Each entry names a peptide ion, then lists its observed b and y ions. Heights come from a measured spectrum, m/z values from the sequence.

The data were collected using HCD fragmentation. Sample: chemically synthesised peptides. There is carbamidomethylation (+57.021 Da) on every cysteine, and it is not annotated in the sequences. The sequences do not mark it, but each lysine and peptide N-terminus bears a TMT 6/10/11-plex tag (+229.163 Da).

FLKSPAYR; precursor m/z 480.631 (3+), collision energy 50
* 175.1190 -> 1000 y1+,
* 338.1823 -> 100 y2+,
* 377.2386 -> 800 b1+,
* 409.2194 -> 50 y3+,
* 424.2939 -> 390 b3++,
* 467.8099 -> 200 b4++,
* 490.3227 -> 330 b2+,
* 506.2722 -> 290 y4+,
* 593.3042 -> 130 y5+

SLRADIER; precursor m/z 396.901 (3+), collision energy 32
* 175.1190 -> 510 y1+,
* 293.6974 -> 180 b3++,
* 304.1616 -> 120 y2+,
* 317.2022 -> 170 b1+,
* 386.7294 -> 1000 b5++,
* 417.2456 -> 510 y3+,
* 430.2863 -> 240 b2+,
* 507.7927 -> 300 b7++,
* 532.2725 -> 210 y4+,
* 603.3097 -> 220 y5+

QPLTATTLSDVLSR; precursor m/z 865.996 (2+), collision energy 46
* 175.1190 -> 630 y1+,
* 262.1510 -> 160 y2+,
* 358.2288 -> 1000 b1+,
* 375.2350 -> 150 y3+,
* 395.2269 -> 20 y7++,
* 455.2816 -> 130 b2+,
* 474.3035 -> 860 y4+,
* 568.3656 -> 170 b3+,
* 589.3304 -> 80 y5+,
* 669.4133 -> 170 b4+,
* 676.3624 -> 70 y6+,
* 740.4504 -> 150 b5+,
* 789.4465 -> 70 y7+,
* 841.4981 -> 80 b6+,
* 890.4942 -> 60 y8+,
* 942.5458 -> 40 b7+,
* 991.5419 -> 50 y9+,
* 1062.5790 -> 60 y10+,
* 1163.6266 -> 60 y11+,
* 1257.6888 -> 20 b10+,
* 1276.7107 -> 10 y12+,
* 1356.7572 -> 30 b11+,
* 1373.7634 -> 90 y13+,
* 1556.8733 -> 10 b13+

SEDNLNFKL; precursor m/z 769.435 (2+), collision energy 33
* 317.2022 -> 210 b1+,
* 446.2448 -> 240 b2+,
* 489.3598 -> 300 y2+,
* 561.2718 -> 1000 b3+,
* 636.4282 -> 240 y3+,
* 675.3147 -> 240 b4+,
* 703.8876 -> 720 b8++,
* 750.4711 -> 280 y4+,
* 788.3987 -> 230 b5+,
* 863.5552 -> 100 y5+,
* 902.4417 -> 220 b6+,
* 977.5981 -> 430 y6+,
* 1049.5101 -> 120 b7+,
* 1092.6251 -> 100 y7+,
* 1221.6677 -> 60 y8+

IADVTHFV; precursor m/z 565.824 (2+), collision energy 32
* 265.1547 -> 190 y2+,
* 343.2543 -> 50 b1+,
* 402.2136 -> 170 y3+,
* 414.2914 -> 30 b2+,
* 433.7503 -> 910 b6++,
* 503.2613 -> 30 y4+,
* 507.2845 -> 240 b7++,
* 529.3184 -> 350 b3+,
* 602.3297 -> 30 y5+,
* 628.3867 -> 250 b4+,
* 729.4344 -> 1000 b5+,
* 866.4933 -> 100 b6+

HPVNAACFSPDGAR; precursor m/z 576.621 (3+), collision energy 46
* 175.1190 -> 210 y1+,
* 184.1182 -> 40 b1++,
* 232.6446 -> 40 b2++,
* 246.1561 -> 20 y2+,
* 258.1323 -> 30 y5++,
* 282.1788 -> 110 b3++,
* 303.1775 -> 490 y3+,
* 339.2003 -> 370 b4++,
* 367.2291 -> 1000 b1+,
* 374.7188 -> 140 b5++,
* 418.2045 -> 60 y4+,
* 464.2819 -> 50 b2+,
* 515.2573 -> 130 y5+,
* 563.3503 -> 90 b3+,
* 602.2892 -> 110 y6+,
* 677.3932 -> 90 b4+,
* 748.4304 -> 50 b5+,
* 749.3577 -> 80 y7+,
* 819.4675 -> 20 b6+,
* 909.3883 -> 50 y8+,
* 980.4254 -> 20 y9+

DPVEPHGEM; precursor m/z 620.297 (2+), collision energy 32
* 150.0583 -> 20 y1+,
* 345.1971 -> 240 b1+,
* 442.2499 -> 30 b2+,
* 452.7399 -> 200 b6++,
* 473.1813 -> 90 y4+,
* 481.2507 -> 200 b7++,
* 541.3184 -> 190 b3+,
* 545.7720 -> 190 b8++,
* 570.2341 -> 180 y5+,
* 670.3609 -> 1000 b4+,
* 699.2767 -> 20 y6+,
* 767.4137 -> 180 b5+,
* 895.3978 -> 40 y8+,
* 904.4726 -> 40 b6+

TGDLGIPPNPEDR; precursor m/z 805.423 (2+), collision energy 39
* 175.1190 -> 640 y1+,
* 290.1459 -> 260 y2+,
* 331.2179 -> 150 b1+,
* 388.2393 -> 70 b2+,
* 503.2663 -> 890 b3+,
* 516.2413 -> 210 y4+,
* 616.3503 -> 180 b4+,
* 630.2842 -> 30 y5+,
* 673.3718 -> 1000 b5+,
* 727.3369 -> 110 y6+,
* 786.4559 -> 680 b6+,
* 824.3897 -> 890 y7+,
* 883.5087 -> 30 b7+,
* 937.4738 -> 40 y8+,
* 994.4952 -> 160 y9+,
* 1094.6044 -> 40 b9+,
* 1107.5793 -> 420 y10+,
* 1279.6277 -> 110 y12+,
* 1435.7267 -> 60 b12+